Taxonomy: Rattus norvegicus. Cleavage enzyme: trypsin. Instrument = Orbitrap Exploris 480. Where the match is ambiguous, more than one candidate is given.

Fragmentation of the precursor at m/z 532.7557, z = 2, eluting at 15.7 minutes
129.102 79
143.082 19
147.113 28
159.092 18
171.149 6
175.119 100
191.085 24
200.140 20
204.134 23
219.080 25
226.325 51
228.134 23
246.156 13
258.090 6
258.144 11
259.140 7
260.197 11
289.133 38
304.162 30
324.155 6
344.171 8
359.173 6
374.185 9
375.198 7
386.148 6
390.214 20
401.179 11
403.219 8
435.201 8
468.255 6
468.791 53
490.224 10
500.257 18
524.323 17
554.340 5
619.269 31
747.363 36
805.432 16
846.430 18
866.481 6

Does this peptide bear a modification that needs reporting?
No, none to report.

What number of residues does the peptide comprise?
9 residues long.

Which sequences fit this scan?
SMVKEDEAR
Estimated probability: 99%

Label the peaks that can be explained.
y1 +R at 175.119, y2 +A at 246.156, y3 +E at 375.198, y4 +D at 490.224, y5 +E at 619.269, y6 +K at 747.363, y6^2 at 374.185, y7 +V at 846.430, b2 +SM at 219.080, b7-H2O^2 at 401.179, a2 at 191.085

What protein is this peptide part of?
ADP-ribosylation factor-binding protein GGA3 (Gga3, A0A0G2JV04), residues 199 to 207; it is shared, with other genes numbering 1.

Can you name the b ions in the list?
b2.

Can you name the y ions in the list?
y1, y2, y3, y4, y5, y6 and y7.